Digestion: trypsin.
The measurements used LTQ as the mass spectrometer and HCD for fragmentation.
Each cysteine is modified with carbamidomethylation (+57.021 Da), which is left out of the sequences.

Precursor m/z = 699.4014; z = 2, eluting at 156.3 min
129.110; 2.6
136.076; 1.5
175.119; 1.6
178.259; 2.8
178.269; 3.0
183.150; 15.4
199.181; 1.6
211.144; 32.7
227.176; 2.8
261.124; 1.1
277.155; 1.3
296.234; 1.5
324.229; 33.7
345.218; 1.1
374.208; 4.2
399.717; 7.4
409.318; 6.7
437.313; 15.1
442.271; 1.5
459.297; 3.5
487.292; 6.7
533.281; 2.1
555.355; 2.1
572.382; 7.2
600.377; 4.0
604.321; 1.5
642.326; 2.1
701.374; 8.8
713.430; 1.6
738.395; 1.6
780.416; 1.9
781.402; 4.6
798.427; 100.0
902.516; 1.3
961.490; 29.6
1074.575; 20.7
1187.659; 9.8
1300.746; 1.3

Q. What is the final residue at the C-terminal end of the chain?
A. Arginine [R].

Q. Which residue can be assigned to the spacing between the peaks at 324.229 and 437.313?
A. Subtraction gives 113.084, which matches the residue mass of leucine or isoleucine (L/I) (113.084).

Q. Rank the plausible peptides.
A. PLILYPPAPFGGR, very strong, 99%

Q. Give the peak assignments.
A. 175.119 = y1; 533.281 = y5; 604.321 = y6; 701.374 = y7; 798.427 = y8; 399.717 = y8²⁺; 961.490 = y9; 1074.575 = y10; 1187.659 = y11; 1300.746 = y12; 211.144 = b2; 324.229 = b3; 437.313 = b4; 600.377 = b5; 781.402 = y8-NH3; 183.150 = a2; 296.234 = a3; 409.318 = a4; 572.382 = a5; 199.181 = internal LI-CO; 227.176 = internal LI; 261.124 = internal YP; 277.155 = internal LY; 374.208 = internal LYP; 487.292 = internal ILYP; 136.076 = Imm-Y

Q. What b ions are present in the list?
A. b2, b3, b4 and b5.

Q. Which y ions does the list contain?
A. y1, y5, y6, y7, y8, y9, y10, y11 and y12.

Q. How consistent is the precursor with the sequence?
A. A theoretical m/z of 699.4006 puts the error at +1.1 ppm.

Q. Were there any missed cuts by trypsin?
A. It has none.